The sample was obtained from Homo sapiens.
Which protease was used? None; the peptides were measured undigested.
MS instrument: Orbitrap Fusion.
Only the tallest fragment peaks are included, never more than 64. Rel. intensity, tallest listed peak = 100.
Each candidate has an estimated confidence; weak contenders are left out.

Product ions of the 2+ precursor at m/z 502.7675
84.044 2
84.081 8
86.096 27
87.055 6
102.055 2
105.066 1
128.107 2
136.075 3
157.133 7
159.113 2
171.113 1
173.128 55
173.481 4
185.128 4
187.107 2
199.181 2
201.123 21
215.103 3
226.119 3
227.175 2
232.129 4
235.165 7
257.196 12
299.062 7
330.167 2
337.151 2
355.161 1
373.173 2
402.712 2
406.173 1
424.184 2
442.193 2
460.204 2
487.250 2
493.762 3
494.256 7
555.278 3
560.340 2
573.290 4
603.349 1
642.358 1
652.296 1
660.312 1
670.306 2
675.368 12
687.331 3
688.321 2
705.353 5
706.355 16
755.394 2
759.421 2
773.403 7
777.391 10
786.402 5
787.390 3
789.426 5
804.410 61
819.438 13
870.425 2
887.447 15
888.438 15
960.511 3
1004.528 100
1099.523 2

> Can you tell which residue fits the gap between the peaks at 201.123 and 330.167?
The match is glutamate (E): gap 129.044, residue mass 129.043.

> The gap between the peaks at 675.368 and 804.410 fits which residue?
The gap comes to 129.042. The residue that fits is glutamate (E), residue mass 129.043.

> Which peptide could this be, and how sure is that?
SLEDKSLNV
Posterior probability: 0.99
Alternative assignments: none close

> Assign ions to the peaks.
- Imm-E-H2O, 84.044
- Imm-K-NH3, 84.081
- Imm-L/I, 86.096
- Imm-N, 87.055
- Imm-E, 102.055
- a2, 173.128
- b2, 201.123
- y2-NH3, 215.103
- y2, 232.129
- b3, 330.167
- int EDK-H2O, 355.161
- int EDK, 373.173
- y7++, 402.712
- int EDKS, 460.204
- precursor-H2O++, 493.762
- precursor-NH3++, 494.256
- b5-H2O, 555.278
- y5, 560.340
- b5, 573.290
- y6, 675.368
- b7-H2O, 755.394
- b7, 773.403
- y7-H2O, 786.402
- y7-NH3, 787.390
- y7, 804.410
- b8-NH3, 870.425
- b8, 887.447
- precursor, 1004.528